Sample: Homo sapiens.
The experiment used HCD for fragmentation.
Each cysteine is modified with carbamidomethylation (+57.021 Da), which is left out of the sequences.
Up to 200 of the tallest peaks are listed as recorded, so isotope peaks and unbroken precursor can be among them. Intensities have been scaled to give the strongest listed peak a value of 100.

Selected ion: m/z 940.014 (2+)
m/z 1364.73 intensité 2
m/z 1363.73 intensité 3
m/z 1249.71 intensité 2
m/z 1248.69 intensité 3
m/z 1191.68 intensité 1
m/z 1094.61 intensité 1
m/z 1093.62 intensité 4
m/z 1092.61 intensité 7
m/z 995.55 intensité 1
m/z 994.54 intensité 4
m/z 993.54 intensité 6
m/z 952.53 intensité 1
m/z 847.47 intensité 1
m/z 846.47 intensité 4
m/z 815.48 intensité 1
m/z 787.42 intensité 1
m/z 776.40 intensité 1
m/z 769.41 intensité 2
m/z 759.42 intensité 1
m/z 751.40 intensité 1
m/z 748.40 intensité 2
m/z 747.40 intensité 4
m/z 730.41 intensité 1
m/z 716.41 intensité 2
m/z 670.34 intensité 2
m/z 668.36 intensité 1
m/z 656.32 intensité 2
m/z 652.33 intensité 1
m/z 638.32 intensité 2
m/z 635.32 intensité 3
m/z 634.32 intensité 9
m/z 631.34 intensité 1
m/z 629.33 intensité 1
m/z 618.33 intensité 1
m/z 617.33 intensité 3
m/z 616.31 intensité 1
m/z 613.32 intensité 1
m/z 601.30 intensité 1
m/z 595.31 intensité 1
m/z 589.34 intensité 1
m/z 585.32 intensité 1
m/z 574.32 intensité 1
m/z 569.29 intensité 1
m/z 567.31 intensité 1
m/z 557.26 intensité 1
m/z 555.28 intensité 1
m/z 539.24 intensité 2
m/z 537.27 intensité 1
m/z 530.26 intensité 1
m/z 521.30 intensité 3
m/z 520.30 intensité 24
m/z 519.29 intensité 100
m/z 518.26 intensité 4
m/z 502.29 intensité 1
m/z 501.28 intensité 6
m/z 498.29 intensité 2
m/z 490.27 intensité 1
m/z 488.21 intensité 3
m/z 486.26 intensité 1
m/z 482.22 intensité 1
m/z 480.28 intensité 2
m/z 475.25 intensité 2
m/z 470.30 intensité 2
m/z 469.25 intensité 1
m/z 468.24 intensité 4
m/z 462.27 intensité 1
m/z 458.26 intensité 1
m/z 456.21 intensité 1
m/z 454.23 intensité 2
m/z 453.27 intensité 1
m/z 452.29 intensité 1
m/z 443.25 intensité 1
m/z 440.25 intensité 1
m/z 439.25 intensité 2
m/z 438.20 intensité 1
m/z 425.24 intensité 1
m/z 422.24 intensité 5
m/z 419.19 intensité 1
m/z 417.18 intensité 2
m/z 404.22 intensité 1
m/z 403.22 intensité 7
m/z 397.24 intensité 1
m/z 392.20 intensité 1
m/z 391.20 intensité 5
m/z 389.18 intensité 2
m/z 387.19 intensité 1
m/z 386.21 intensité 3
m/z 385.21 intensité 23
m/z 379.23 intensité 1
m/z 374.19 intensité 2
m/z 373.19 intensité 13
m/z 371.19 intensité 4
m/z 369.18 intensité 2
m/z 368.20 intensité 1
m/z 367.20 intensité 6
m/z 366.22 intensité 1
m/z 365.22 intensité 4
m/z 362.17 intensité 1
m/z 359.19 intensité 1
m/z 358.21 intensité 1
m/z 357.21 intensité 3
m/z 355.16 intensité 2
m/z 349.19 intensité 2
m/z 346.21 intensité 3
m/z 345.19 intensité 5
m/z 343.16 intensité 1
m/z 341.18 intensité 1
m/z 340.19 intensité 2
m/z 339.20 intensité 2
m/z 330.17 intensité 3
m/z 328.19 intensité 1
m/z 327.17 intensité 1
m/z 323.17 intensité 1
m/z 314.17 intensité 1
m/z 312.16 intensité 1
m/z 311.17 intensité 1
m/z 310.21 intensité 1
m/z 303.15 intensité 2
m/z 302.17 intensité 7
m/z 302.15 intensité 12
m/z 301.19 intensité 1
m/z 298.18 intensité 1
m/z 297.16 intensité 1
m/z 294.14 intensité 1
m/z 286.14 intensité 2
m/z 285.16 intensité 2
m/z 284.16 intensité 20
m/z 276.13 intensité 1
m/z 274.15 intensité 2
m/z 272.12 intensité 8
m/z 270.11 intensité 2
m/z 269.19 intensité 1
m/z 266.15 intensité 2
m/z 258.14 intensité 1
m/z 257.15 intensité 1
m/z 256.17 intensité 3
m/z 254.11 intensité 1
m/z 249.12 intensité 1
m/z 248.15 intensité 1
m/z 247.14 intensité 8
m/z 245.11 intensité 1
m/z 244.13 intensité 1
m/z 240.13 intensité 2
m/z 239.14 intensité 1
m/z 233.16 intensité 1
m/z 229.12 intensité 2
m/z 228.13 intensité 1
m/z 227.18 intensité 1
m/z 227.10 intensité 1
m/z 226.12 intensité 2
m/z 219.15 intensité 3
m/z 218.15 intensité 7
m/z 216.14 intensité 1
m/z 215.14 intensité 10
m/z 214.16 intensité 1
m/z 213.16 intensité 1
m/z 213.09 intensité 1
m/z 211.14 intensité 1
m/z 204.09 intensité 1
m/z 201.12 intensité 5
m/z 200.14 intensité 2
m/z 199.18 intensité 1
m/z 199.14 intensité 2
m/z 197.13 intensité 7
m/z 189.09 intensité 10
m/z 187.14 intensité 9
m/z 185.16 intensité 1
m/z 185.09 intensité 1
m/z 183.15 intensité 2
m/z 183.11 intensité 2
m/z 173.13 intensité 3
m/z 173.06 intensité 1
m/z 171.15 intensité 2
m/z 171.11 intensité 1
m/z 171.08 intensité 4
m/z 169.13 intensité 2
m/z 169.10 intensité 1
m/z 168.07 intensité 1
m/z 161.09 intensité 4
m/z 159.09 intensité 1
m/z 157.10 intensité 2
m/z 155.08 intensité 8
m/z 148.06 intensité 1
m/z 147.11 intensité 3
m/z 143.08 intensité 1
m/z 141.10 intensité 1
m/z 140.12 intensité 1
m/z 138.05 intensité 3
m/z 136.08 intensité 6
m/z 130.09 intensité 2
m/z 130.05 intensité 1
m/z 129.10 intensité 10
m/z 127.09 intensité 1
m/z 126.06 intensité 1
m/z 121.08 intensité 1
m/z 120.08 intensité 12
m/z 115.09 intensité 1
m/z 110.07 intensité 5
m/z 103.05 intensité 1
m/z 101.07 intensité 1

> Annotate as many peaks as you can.
ion	m/z
y1 +K	147.11
y2 +A	218.15
y3 +F	365.22
y4 +G	422.24
y5 +P	519.29
y6 +D	634.32
y7 +I	747.40
y8 +V	846.47
y9 +F	993.54
y10 +V	1092.61
y11 +V	1191.68
y12 +G	1248.69
y13 +D	1363.73
b2 +TS	189.09
b3 +L	302.17
b4 +T	403.22
b8	787.42
y1-H2O	129.10
y1-NH3	130.09
y2-H2O	200.14
y2-NH3	201.12
y6-H2O	616.31
b2-H2O	171.08
b3-H2O	284.16
b4-H2O	385.21
b5-H2O	498.29
b6-H2O	613.32
b7-H2O	670.34
b8-H2O	769.41
a2	161.09
a8	759.42
int(PG-CO)	127.09
int(PG)	155.08
int(GV)	157.10
int(VV-CO)	171.15
int(DG)	173.06
int(DP-CO)	185.09
int(VI-CO)	185.16
int(LT-CO)	187.14
int(LT-H2O)	197.13
int(VV)	199.14
int(DP)	213.09
int(VI)	213.16
int(LT)	215.14
int(VF-CO)	219.15
int(ID)	229.12
int(VF)	247.14
int(GVV)	256.17
int(DPG)	270.11
int(DGV)	272.12
int(GFA)	276.13
int(IDG)	286.14
int(PGF)	302.15
int(TID-H2O)	312.16
int(VID)	328.19
int(TID)	330.17
int(VVF)	346.21
int(DGVV)	371.19
int(PGFA)	373.19
int(TIDG)	387.19
int(DPGF)	417.18
int(VIDP)	425.24
int(LTID)	443.25
int(FVID)	475.25
immonium F	120.08
immonium F 13C	121.08
int(LT) 13C	216.14
int(VF) 13C	248.15
b3-H2O 13C	285.16
int(PGF) 13C	303.15
y3 13C	366.22
int(PGFA) 13C	374.19
b4-H2O 13C	386.21
b4 13C	404.22
y5 13C	520.30
y5 13C2	521.30
y6 13C	635.32
y7 13C	748.40
y8 13C	847.47
y9 13C	994.54
y9 13C2	995.55
y10 13C	1093.62
y10 13C2	1094.61
y13 13C	1364.73

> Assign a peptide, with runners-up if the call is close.
TSLTIDGVVFVIDPGFAK, 0.99

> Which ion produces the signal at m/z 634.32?
The peak at m/z 634.32 is y6: the last 6 residues (DPGFAK), charge 1+.